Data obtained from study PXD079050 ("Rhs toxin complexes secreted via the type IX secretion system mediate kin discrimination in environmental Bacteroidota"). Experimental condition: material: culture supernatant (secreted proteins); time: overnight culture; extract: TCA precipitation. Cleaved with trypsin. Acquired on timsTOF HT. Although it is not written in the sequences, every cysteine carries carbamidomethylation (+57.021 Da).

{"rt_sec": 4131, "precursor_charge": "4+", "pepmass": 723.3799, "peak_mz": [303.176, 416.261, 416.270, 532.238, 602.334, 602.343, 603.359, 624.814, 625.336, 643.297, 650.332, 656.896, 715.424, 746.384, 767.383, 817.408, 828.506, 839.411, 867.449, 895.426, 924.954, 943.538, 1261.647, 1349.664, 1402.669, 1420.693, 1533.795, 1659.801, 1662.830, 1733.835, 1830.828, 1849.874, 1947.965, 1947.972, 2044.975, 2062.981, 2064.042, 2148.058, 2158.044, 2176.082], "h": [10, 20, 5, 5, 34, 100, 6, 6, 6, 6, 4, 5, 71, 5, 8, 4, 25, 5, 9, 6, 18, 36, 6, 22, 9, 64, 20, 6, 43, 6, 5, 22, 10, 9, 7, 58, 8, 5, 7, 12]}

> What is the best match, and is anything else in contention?
TATEVANAHHVFAALEADVDILWIGAR
ID confidence: 0.99
Next best: none in contention

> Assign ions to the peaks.
303.176 is y3; 416.261 is y4; 602.343 is y5; 715.424 is y6; 767.383 is b15²⁺; 828.506 is y7; 867.449 is b17²⁺; 895.426 is b9; 924.954 is b18²⁺; 943.538 is y8; 1349.664 is b13; 1402.669 is b14-H2O; 1420.693 is b14; 1533.795 is b15; 1662.830 is b16; 1733.835 is b17; 1947.965 is b19; 2044.975 is b20-H2O; 2062.981 is b20; 2158.044 is b21-H2O; 2176.082 is b21